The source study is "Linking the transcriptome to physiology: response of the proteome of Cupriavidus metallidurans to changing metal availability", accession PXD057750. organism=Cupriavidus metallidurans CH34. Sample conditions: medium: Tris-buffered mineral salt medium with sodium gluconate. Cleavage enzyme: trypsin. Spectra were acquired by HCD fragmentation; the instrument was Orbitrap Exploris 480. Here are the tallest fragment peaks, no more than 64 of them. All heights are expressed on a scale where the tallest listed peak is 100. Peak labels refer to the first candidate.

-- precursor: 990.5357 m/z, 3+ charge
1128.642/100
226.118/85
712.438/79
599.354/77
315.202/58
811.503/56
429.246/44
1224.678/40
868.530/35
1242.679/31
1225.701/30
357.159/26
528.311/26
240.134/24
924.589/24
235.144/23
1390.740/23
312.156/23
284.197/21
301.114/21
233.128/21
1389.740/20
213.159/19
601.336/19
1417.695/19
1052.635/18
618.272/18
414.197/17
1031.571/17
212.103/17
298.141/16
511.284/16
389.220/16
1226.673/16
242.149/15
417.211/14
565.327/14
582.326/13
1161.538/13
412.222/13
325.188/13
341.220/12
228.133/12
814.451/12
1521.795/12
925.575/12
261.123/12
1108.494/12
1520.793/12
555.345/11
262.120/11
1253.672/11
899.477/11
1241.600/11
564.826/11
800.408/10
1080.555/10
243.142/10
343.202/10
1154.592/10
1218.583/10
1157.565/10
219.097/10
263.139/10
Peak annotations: 212.103 [internal-NP], 213.159 [internal-IV], 226.118 [internal-PQ], 233.128 [internal-PY-CO], 240.134 [b(2)-NH3], 242.149 [internal-LQ], 261.123 [internal-PY], 262.120 [internal-FN], 284.197 [internal-AIV], 301.114 [internal-QGD], 315.202 [y(3)], 341.220 [internal-VLQ], 357.159 [internal-PQM], 412.222 [y(4)-NH3], 414.197 [internal-LQGD], 417.211 [internal-PYGV], 429.246 [y(4)], 511.284 [b(5)-NH3], 528.311 [b(5)], 555.345 [b(11) 2+], 564.826 [y(11) 2+], 565.327 [y(11) 2+ isotope], 582.326 [b(6)-NH3], 599.354 [b(6)], 601.336 [internal-PYGVIA], 618.272 [internal-PQMFN], 712.438 [b(7)], 811.503 [b(8)], 868.530 [y(9)], 924.589 [b(9)], 1031.571 [y(10)], 1052.635 [b(10)], 1128.642 [y(11)], 1224.678 [b(12)], 1242.679 [y(12)], 1389.740 [y(13)], 1390.740 [y(13) isotope], 1520.793 [y(14)], 1521.795 [y(14) isotope]
Peptide matches:
- AK[Carbamidomethyl]TGLAIVLQGDPQMFNPYGVIAVNPAK: 0.70
Neutral mass: 2968.585 Da